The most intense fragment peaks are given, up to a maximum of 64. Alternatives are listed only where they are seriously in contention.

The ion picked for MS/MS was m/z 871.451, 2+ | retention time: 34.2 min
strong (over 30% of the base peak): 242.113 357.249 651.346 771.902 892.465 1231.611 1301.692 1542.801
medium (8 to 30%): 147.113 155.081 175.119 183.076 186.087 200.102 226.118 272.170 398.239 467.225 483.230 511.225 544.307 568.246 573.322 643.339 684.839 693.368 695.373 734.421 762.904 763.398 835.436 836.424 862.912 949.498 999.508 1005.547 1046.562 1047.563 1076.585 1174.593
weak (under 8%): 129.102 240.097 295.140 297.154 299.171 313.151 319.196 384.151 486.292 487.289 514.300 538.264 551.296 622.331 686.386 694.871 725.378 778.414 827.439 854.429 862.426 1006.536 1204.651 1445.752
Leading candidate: AQPGSPQALGGPHGPATAK, 99%
Mods: none
Formula: C75H120N24O24
Calculated monoisotopic mass: 1740.8907 Da
Intensity explained: 53%
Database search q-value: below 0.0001
Protein: Caskin-1 (Caskin1, Q6P9K8)
Protein's organism: Mus musculus
Order taken from the database: A1-Q2, P12-H13, P15-A16, T17-A18
Fragment matches: 147.113: y1, 319.196: y3, 487.289: y5, 544.307: y6, 778.414: y8, 835.436: y9, 892.465: y10, 1005.547: y11, 1076.585: y12, 1204.651: y13, 1301.692: y14, 651.346: y14 2+, 694.871: y15 2+, 1445.752: y16, 1542.801: y17, 771.902: y17 2+, 200.102: b2, 297.154: b3, 538.264: b6, 129.102: y1-H2O, 762.904: y17-H2O 2+, 763.398: y17-NH3 2+, 183.076: b2-NH3, 155.081: int(PG), 226.118: int(QP), 242.113: int(PGS), 295.140: int(SPQ-H2O), 299.171: int(ALGG), 313.151: int(SPQ), 467.225: int(PGSPQ)
Likely co-fragmented peptide: TGSQHGPQNAAAATFQR/2 at m/z 871.42, with 175.119: y1, 511.225: b5, 551.296: y4, 568.246: b6, 622.331: y5, 693.368: y6, 1174.593: y11, 1231.611: y12

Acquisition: Species of origin: Mus musculus. Conditions of this sample: material: whole brain; genotype: wild type (Grb2 fl/fl control). Proteolysis: trypsin. The mass spectrometer used was Q Exactive Plus, with HCD as the fragmentation method.